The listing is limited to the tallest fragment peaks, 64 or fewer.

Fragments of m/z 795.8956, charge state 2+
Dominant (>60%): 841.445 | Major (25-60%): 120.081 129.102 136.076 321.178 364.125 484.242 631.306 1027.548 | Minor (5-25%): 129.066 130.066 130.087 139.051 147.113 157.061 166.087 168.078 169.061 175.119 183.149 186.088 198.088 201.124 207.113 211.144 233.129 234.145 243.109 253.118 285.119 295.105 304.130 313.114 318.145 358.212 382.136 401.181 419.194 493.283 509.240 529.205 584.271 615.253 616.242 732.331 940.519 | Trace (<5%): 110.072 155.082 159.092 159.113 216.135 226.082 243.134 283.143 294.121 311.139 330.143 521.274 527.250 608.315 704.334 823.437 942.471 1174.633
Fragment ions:
  147.113 y(1)
  234.145 y(2)
  321.178 y(3)
  484.242 y(4)
  631.306 y(5)
  841.445 y(7)
  940.519 y(8)
  1027.548 y(9)
  186.088 b(2)
  243.109 b(3)
  330.143 b(4)
  129.102 y(1)-H2O
  130.087 y(1)-NH3
  216.135 y(2)-H2O
  823.437 y(7)-H2O
  168.078 b(2)-H2O
  169.061 b(2)-NH3
  226.082 b(3)-NH3
  313.114 b(4)-NH3
  732.331 b(8)-H2O
  942.471 b(10)-H2O
  183.149 PI-CO internal
  211.144 PI internal
  283.143 FY-CO internal
  311.139 FY internal
  358.212 PIF internal
  521.274 PIFY internal
  608.315 PIFYS internal
  120.081 Imm-F
  136.076 Imm-Y
ID: QGGSSFSVPIFYSSK - almost certain
Theoretical neutral mass: 1589.7726 Da; Precursor error: +2.6 ppm; Bonds covered: 11 of 14; Protein's organism: Homo sapiens; Measured neutral mass: 1589.777 Da; Residues whose order the peaks leave open: Q1-G2, S5-F6, P9-I10

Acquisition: Derived from Homo sapiens. The technique used to fragment the peptides was HCD.